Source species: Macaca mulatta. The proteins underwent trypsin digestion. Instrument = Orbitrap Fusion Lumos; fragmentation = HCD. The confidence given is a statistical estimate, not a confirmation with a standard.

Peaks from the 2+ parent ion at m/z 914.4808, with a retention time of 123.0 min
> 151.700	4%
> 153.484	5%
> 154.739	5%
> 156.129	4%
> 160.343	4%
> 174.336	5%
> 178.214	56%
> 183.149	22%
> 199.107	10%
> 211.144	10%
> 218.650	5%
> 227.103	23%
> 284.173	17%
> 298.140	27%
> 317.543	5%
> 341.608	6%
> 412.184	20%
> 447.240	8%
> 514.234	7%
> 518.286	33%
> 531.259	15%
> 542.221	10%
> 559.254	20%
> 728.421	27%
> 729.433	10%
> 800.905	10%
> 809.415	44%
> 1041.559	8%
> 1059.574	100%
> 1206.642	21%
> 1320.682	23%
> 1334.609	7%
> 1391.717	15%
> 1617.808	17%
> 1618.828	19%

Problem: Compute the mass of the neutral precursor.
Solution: It comes to 1826.947 Da, via (m/z − 1.00728) × 2.

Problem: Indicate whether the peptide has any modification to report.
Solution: Modifications to report: none.

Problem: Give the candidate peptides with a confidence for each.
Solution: PLPEANFPSFPLPHHK 0.99

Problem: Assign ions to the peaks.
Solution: 284.173: y2, 518.286: y4, 728.421: y6, 1059.574: y9, 1206.642: y10, 1320.682: y11, 1391.717: y12, 1617.808: y14, 809.415: y14++, 211.144: b2, 1041.559: y9-H2O, 800.905: y14-NH3++, 183.149: a2, 199.107: PE-CO internal, 227.103: PE internal, 298.140: PEA internal, 412.184: PEAN internal, 559.254: PEANF internal

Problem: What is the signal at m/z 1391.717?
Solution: The peak at m/z 1391.717 is the ion y12, which here means the last 12 residues (ANFPSFPLPHHK), charge 1+.